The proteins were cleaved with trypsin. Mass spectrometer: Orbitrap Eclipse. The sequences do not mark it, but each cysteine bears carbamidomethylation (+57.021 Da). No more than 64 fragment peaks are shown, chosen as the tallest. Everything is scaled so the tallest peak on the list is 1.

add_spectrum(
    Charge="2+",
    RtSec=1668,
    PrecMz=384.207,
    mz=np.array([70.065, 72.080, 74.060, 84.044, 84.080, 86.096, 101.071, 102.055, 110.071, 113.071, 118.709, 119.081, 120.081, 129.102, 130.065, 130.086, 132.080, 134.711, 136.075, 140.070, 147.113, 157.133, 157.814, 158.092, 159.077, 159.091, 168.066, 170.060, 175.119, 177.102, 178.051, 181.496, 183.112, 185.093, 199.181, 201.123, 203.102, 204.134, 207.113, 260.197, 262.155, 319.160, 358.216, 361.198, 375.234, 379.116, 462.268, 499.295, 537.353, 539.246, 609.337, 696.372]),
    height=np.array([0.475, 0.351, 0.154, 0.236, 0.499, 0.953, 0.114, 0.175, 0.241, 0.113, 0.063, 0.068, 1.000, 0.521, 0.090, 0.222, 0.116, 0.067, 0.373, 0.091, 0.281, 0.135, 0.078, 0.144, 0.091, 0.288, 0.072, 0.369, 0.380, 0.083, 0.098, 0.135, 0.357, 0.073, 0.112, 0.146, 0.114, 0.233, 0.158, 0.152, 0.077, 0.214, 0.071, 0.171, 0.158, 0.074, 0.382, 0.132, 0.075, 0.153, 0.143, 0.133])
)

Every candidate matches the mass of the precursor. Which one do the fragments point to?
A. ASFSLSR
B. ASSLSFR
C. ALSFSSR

A, i.e. ASFSLSR. Number of matched b and y ions: 7 for A, 4 for B and 3 for C.

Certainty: 99%
Peaks accounted for:
ion	m/z
imm(F)	120.081
imm(L/I)	86.096
y4	462.268
y1	175.119
y3	375.234
y1-NH3	158.092
y5	609.337
y6	696.372
b2	159.077
y2	262.155